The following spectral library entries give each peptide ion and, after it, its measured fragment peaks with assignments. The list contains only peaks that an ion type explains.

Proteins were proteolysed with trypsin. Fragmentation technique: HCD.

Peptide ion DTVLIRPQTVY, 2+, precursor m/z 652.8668
[101.072, 14%] [imm(Q)]
[136.076, 44%] [imm(Y)]
[173.129, 23%] [int TV-CO]
[182.081, 41%] [y(1)]
[185.165, 18%] [int VL-CO]
[189.087, 47%] [a(2)]
[199.072, 44%] [b(2)-H2O]
[201.124, 18%] [int TV]
[213.160, 14%] [int VL]
[217.082, 53%] [b(2)]
[226.119, 19%] [int PQ]
[298.140, 100%] [b(3)-H2O]
[316.150, 52%] [b(3)]
[429.236, 19%] [b(4)]
[698.425, 22%] [b(6)]
[763.407, 39%] [y(6)]
[876.494, 70%] [y(7)]
[989.579, 66%] [y(8)]
[996.590, 15%] [a(9)]
[1006.566, 19%] [b(9)-H2O]
[1024.578, 30%] [b(9)]
[1088.638, 20%] [y(9)]
Probability: 99%

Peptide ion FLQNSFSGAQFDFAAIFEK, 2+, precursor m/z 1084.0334
[233.165, 58%] [a(2)]
[242.151, 20%] [int LQ]
[243.109, 25%] [int QN]
[258.145, 26%] [y(2)-H2O]
[261.160, 35%] [b(2)]
[276.156, 25%] [y(2)]
[330.141, 18%] [int QNS]
[389.219, 21%] [b(3)]
[423.224, 100%] [y(3)]
[536.309, 37%] [y(4)]
[590.299, 21%] [b(5)]
[607.344, 42%] [y(5)]
[678.377, 19%] [y(6)]
[825.450, 39%] [y(7)]
[940.473, 32%] [y(8)]
[1087.554, 41%] [y(9)]
[1215.615, 25%] [y(10)]
[1343.671, 42%] [y(12)]
[1430.680, 42%] [y(13)]
[1431.690, 47%] [y(13) iso1]
[1577.766, 42%] [y(14)]
[1778.810, 21%] [y(16)]
Probability: 99%

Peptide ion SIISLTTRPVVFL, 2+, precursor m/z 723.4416
[120.081, 96%] [imm(F)]
[132.102, 6%] [y(1)]
[169.134, 6%] [int PV-CO]
[173.129, 100%] [a(2)]
[197.129, 14%] [int PV]
[201.124, 87%] [b(2)]
[219.150, 21%] [int VF-CO]
[247.145, 13%] [int VF]
[279.170, 35%] [y(2)]
[296.197, 13%] [b(3)-H2O]
[314.207, 14%] [b(3)]
[383.229, 21%] [b(4)-H2O]
[401.244, 7%] [b(4)]
[730.462, 6%] [y(6)]
[831.510, 18%] [y(7)]
[854.514, 8%] [b(8)-H2O]
[872.520, 16%] [b(8)]
[932.557, 44%] [y(8)]
[1045.641, 19%] [y(9)]
[1068.648, 9%] [b(10)]
[1114.658, 7%] [y(10)-H2O]
[1132.675, 54%] [y(10)]
[1139.719, 20%] [a(11)]
[1167.715, 28%] [b(11)]
[1245.758, 21%] [y(11)]
Probability: 99%